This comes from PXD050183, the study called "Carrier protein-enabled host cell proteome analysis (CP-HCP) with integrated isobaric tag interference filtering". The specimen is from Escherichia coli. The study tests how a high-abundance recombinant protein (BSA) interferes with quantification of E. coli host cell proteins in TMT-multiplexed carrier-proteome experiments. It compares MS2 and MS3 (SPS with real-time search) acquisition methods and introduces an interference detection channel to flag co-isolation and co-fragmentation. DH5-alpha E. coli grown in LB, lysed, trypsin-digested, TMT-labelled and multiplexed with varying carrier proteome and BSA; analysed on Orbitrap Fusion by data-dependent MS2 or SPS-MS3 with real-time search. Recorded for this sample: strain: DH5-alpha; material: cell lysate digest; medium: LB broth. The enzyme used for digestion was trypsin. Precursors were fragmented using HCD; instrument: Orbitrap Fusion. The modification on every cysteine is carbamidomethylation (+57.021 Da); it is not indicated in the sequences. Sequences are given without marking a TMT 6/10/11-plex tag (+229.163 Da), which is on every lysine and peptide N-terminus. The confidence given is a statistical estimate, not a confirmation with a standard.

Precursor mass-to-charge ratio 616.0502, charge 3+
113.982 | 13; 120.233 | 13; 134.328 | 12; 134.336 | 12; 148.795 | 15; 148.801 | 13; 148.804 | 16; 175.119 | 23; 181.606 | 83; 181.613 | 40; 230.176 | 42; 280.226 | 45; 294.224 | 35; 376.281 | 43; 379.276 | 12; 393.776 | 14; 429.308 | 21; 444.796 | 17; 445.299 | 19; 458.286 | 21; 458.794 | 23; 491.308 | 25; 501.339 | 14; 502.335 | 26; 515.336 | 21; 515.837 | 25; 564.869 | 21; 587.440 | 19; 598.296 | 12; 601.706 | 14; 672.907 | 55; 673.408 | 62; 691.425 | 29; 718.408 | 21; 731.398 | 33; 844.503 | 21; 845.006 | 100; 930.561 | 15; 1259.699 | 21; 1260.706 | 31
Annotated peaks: {"175.12": "y1 +R", "502.34": "y4 +LTL", "718.41": "y6 +TD", "930.56": "y8 +LV", "1259.70": "y11 +PTM", "458.79": "b4(2+)", "515.34": "b5(2+) +L", "564.87": "b6(2+) +V", "672.91": "b8(2+) +TD", "515.84": "b5(2+) 13C", "673.41": "b8(2+) 13C", "1260.71": "y11 13C"}
Assignment: KPTMLVTDLTLR
Confidence in the match: 0.99
Alternative assignments: n/a
Modifications: only the fixed ones
Formula: C77[13C]8H150N18[15N]2O22S
Theoretical neutral mass: 1845.1163 Da
Protein: Catalase-peroxidase 1 (katG1, Q7A978)
Location: 370-381
Organism: Escherichia coli
Observed mass: 1845.129 Da